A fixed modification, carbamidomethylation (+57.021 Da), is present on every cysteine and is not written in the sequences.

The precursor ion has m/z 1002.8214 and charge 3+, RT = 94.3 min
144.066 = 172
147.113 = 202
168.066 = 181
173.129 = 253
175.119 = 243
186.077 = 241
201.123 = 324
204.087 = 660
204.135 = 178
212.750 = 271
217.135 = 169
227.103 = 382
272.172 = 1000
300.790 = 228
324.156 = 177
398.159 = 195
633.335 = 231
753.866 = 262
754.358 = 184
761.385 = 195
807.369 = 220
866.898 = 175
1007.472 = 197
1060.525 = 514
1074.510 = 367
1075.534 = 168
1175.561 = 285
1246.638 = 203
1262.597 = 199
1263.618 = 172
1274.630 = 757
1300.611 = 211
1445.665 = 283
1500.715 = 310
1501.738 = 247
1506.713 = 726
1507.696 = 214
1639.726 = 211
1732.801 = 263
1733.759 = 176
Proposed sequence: VTPSQEHLDGPLPEPFSN(+0.98)GEIQKENSR
How sure: fairly high, 90%
Modified residues: deamidation on N18; Formula: C129H200N36O47; Monoisotopic mass: 3005.4367 Da; Cleavages seen: 10 of 26; Protein match: Na(+)/H(+) exchange regulatory cofactor NHE-RF1 (Nherf1, Q9JJ19); Neutral mass: 3005.442 Da
Annotation: a2 at 173.13; y1 at 175.12; b2 at 201.12; internal PE at 227.10; internal PEP at 324.16; y5 at 633.34; y13++ at 753.87; y6 at 761.39; y15++ at 866.90; b9 at 1007.47; y9 at 1060.53; y10 at 1175.56; a12 at 1246.64; y11 at 1262.60; b12 at 1274.63; y26-NH3++ at 1445.67; b14 at 1500.72; y13 at 1506.71; y15 at 1732.80

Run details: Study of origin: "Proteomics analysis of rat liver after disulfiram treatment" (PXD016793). The sample comes from Rattus norvegicus. Experimental condition: strain: Sprague-Dawley; material: liver; treatment: disulfiram; dose: 100 mg/kg body weight; medium: standard diet; time: 12 weeks. Digestion of the proteins employed trypsin. MS/MS on Q Exactive, fragmentation by HCD.